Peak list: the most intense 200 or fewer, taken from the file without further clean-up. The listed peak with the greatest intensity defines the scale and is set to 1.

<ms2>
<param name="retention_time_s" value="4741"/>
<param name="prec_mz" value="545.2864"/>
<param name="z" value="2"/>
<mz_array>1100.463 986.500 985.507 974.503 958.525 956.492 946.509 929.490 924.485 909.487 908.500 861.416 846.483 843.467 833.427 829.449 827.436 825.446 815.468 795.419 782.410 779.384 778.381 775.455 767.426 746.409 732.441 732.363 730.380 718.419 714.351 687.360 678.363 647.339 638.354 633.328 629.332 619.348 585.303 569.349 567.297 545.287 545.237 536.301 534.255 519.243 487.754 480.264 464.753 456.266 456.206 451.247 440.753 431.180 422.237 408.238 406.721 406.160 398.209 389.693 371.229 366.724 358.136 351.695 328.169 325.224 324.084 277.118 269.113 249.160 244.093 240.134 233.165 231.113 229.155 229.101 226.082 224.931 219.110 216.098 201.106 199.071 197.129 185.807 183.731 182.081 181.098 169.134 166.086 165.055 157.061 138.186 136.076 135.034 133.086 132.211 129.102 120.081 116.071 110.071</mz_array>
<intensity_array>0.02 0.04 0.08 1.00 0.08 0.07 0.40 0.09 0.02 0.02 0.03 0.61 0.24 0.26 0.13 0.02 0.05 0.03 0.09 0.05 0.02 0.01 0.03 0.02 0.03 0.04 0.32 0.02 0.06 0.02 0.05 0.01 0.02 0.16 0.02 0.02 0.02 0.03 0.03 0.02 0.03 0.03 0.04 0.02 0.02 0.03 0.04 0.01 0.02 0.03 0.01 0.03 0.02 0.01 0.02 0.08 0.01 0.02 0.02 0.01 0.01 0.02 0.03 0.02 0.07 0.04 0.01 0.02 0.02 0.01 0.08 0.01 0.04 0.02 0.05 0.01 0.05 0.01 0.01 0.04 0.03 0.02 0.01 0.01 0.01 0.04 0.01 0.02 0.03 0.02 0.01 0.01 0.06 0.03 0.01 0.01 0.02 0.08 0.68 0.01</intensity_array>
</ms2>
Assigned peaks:
116.071	y1
120.081	immonium F
169.134	internal-PV-CO
197.129	internal-PV
201.106	a2
229.101	b2
229.155	y2
277.118	internal-EF
325.224	internal-PVK
328.169	b3
406.160	internal-EEF
422.237	y7-H2O^2+
456.266	b4
487.754	b8^2+
519.243	internal-EEFL
534.255	internal-KEEF
545.287	prec^2+
567.297	b5-H2O
585.303	b5
714.351	b6
730.380	internal-PVKEEF
833.427	a7
843.467	y7-H2O
861.416	b7
946.509	a8
956.492	b8-H2O
958.525	y8
974.503	b8
Possible identities:
1. MPVKEEFLP (high, 99%)
PTMs: none
Error: +0.6 ppm
Protein match: Homeobox protein CDX-1 (CDX1, P47902)
Precursor neutral mass: 1088.558 Da
Order not fixed by the main ion series: none

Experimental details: The sample was obtained from Homo sapiens. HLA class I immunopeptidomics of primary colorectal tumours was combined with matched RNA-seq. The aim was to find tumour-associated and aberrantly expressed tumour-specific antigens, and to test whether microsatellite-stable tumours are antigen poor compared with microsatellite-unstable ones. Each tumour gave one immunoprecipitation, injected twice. Recorded for this sample: material: primary tumor tissue (rectum); clinical group: rectum adenocarcinoma; extract: HLA class I peptides (W6/32 immunoprecipitation). Note that the peptides were measured with no protease digestion. Spectrometer: Orbitrap Ascend.